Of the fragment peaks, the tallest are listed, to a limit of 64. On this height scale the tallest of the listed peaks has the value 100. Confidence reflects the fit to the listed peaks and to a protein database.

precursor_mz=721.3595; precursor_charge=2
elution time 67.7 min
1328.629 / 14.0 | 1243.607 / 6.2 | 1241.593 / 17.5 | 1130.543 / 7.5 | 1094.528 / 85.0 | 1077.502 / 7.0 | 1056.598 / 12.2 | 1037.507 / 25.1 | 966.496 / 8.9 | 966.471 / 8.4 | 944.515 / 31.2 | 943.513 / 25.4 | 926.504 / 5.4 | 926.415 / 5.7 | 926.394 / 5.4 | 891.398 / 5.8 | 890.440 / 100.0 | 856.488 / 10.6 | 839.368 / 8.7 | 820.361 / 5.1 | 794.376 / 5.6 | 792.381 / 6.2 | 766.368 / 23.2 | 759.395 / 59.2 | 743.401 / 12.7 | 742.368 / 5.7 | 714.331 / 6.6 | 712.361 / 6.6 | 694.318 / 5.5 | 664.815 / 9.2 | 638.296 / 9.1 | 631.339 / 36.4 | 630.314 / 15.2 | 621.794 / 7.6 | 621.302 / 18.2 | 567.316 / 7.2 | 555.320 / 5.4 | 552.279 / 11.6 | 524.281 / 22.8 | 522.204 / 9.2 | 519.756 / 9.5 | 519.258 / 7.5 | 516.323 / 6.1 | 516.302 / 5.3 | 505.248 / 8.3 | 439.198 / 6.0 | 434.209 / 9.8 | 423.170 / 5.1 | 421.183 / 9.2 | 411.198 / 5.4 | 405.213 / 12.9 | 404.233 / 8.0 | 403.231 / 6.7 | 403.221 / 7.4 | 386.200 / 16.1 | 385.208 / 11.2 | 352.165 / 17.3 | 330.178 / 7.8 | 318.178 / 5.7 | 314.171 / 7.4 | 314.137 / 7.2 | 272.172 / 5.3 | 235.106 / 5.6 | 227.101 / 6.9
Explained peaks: SF internal (235.106), b3-H2O (330.178), FGF internal (352.165), y3-NH3 (386.200), y3 (403.231), b4 (405.213), SFGF internal (439.198), y8^2 (519.258), y8^2 13C (519.756), FMQD internal (522.204), b5 (552.279), y10^2 (621.302), y5 (631.339), y11^2 (664.815), prec-H2O^2 (712.361), y6-NH3 (742.368), y6 (759.395), y7 (890.440), b8 (926.415), y8 (1037.507), y9-NH3 (1077.502), y9 (1094.528), y10 (1241.593), y11 (1328.629)
Best hit: LSFGFMQDLQQK (prob. 0.99)
Modified residues: none | Calculated monoisotopic mass: 1440.7071 Da | Share of listed intensity explained: 57% | Backbone bonds with an ion: 9 of 11 | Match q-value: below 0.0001 | Peptide ends: one end was not made by the enzyme

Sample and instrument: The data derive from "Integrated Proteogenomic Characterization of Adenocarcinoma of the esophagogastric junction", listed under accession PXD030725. Sample from Homo sapiens. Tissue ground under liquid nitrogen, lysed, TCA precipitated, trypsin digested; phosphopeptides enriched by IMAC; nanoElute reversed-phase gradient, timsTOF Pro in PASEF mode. Sample conditions: material: esophagogastric junction tissue. Cleaved with trypsin.